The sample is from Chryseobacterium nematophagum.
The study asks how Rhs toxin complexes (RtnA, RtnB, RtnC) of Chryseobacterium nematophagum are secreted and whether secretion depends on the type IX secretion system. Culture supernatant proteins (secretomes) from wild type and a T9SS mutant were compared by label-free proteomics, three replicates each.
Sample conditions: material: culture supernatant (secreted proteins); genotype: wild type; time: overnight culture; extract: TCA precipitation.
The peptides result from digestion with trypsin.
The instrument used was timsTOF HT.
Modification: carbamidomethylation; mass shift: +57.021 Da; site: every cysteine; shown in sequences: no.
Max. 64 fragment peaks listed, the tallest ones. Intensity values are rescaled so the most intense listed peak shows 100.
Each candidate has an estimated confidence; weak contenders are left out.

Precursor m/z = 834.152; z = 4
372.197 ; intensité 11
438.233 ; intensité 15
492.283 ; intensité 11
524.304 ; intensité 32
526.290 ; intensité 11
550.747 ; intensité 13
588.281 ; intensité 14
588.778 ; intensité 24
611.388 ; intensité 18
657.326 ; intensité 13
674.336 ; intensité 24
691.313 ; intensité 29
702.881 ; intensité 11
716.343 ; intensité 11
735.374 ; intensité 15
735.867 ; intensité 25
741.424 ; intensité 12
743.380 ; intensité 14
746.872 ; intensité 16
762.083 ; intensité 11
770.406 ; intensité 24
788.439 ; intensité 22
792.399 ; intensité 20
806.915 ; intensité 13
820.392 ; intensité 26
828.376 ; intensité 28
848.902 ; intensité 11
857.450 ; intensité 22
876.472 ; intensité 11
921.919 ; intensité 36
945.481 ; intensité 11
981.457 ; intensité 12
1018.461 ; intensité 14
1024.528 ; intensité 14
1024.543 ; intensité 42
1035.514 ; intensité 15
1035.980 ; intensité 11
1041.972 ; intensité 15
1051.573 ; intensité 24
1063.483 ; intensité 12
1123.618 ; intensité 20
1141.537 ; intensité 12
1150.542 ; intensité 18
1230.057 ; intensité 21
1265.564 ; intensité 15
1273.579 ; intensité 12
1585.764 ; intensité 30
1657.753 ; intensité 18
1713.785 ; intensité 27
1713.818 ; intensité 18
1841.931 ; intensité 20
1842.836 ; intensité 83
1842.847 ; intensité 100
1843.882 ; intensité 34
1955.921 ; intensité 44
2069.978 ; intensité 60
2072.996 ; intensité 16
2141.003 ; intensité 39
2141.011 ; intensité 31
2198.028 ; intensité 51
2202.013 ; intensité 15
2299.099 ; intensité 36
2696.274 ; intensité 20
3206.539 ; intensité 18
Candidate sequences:
1. QGKVDFISCTGANLEEDLMNLVAHSHYER (confidence 90%)
Modifications: only the fixed ones
Formula: C142H221N41O48S2
Cleavages seen: 12 of 28
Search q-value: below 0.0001
Order not fixed by the main ion series: Q1-I7, E16-D17, L18-A23, S25-R29
Peak identities:
  1842.85 y15
  2069.98 y17
  2198.03 y19
  1955.92 y16
  921.92 y15++
  2299.10 y20
  2141.01 y18
  691.31 y5
  828.38 y6
  1713.79 y14
  588.78 b11-NH3++
  770.41 b7-H2O
  788.44 b7
  857.45 b8-H2O
  1230.06 y21++
  438.23 b8++
  735.37 y12++
  1018.46 b9-NH3
  588.28 b11-H2O++
  657.33 b6-H2O
  981.46 y8-NH3
  1273.58 y22++
  1141.54 y20-NH3++
  848.90 y14-NH3++